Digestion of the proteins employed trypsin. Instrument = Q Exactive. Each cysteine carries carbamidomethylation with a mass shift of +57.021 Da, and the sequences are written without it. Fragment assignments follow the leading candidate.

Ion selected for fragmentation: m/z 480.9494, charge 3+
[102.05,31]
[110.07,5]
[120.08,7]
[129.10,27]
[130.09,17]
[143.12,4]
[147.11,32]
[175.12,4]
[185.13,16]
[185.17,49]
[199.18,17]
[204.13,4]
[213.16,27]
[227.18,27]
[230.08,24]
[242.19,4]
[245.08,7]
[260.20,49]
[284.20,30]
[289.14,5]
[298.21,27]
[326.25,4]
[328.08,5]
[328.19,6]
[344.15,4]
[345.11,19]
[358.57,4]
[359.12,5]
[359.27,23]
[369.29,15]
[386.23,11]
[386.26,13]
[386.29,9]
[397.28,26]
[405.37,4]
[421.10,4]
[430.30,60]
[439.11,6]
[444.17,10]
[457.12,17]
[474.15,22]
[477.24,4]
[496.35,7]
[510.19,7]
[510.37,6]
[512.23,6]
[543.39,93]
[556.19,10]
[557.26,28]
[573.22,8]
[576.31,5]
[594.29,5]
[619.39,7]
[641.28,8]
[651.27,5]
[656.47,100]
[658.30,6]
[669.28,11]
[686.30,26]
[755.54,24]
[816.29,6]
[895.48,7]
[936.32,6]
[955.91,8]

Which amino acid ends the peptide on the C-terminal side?
That is lysine (K).

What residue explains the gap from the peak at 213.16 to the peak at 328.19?
The gap is 115.03, which matches aspartate (D), residue mass 115.03.

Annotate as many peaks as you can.
y1 +K (147.11); y2 +L (260.20); y3 +V (359.27); y4 +A (430.30); y5 +L (543.39); y6 +L (656.47); y7 +V (755.54); b2 +IV (213.16); b3 +D (328.19); b5 +ND (557.26); b6 +E (686.30); y1-H2O (129.10); y1-NH3 (130.09); y2-H2O (242.19); b6-NH3 (669.28); a2 (185.17); a6 (658.30); int. LA (185.13); int. LL-CO (199.18); int. LL (227.18); int. DN (230.08); int. DE (245.08); int. LAV (284.20); int. LLA (298.21); int. VLL (326.25); int. DEV (344.15); int. DND (345.11); int. NDE (359.12); int. VLLA (397.28); int. VDND (444.17); int. DNDE (474.15); immonium E (102.05)

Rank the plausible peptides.
IVDNDEVLLAVLK - 99%

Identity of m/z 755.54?
Ion: y7. m/z: 755.54. Corresponds to the last 7 residues (VLLAVLK), charge 1+.

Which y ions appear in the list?
y1, y2, y3, y4, y5, y6 and y7.

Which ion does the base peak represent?
Ion: y6. m/z: 656.47. Corresponds to the last 6 residues (LLAVLK), charge 1+.

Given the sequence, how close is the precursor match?
Calc. m/z 480.9485, error +2.0 ppm.